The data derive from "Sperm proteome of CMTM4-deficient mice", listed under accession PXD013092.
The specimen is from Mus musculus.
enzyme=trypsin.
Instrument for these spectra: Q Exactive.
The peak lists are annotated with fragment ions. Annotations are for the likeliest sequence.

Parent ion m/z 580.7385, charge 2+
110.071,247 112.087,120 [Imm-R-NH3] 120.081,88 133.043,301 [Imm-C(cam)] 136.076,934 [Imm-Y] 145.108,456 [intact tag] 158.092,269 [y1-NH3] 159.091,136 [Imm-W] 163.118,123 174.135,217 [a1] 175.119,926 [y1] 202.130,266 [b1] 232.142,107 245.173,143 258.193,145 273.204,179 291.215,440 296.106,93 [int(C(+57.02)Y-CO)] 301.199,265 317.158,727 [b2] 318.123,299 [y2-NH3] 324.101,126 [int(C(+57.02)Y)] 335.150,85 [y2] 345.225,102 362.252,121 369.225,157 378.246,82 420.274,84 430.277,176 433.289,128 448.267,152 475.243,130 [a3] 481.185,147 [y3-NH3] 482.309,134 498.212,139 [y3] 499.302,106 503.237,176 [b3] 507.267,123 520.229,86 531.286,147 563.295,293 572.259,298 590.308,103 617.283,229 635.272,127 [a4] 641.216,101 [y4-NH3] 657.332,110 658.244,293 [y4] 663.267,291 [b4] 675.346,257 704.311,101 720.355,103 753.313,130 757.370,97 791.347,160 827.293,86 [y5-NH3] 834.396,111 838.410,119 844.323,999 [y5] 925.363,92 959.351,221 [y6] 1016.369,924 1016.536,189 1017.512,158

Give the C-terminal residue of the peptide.
R, that is, arginine.

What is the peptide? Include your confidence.
(+144.10)-GDWC(+57.02)YC(+57.02)R, firm, 99%